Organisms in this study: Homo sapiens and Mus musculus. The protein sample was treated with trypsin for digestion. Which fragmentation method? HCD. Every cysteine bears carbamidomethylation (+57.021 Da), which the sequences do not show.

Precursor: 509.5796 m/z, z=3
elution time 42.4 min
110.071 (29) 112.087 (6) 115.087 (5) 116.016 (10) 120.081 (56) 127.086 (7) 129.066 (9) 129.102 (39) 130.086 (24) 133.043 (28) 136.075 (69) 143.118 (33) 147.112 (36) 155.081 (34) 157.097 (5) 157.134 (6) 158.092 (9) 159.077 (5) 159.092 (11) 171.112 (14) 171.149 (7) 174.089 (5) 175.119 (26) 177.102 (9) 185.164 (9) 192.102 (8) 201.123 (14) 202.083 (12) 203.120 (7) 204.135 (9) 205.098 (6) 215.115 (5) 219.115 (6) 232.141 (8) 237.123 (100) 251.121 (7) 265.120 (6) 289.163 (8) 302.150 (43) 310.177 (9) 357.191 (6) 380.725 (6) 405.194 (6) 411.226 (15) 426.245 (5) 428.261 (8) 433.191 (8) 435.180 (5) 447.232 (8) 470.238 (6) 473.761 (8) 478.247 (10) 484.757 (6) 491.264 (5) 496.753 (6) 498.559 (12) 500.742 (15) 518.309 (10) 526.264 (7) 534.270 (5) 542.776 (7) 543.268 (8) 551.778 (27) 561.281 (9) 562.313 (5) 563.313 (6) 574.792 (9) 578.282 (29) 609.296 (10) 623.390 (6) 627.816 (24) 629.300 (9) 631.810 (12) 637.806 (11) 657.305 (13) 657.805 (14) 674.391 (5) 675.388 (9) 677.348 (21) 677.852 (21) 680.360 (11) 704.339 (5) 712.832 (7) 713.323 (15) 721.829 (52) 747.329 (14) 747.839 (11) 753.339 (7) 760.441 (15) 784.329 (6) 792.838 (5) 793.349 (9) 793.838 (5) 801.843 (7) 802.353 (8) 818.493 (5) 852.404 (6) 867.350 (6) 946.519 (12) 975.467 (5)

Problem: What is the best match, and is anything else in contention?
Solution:
1. TYNSDWHLVTYK (99%)

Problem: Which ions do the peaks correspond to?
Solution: y1 (147.112), y2 (310.177), y3 (411.226), y6 (760.441), y6++ (380.725), y7 (946.519), y7++ (473.761), y9++ (574.792), y10++ (631.810), b2 (265.120), y1-H2O (129.102), y1-NH3 (130.086), y11-H2O++ (704.339), a2 (237.123), Imm-H (110.071), Imm-Y (136.075), Imm-W (159.092)

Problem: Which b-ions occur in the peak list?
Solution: b2.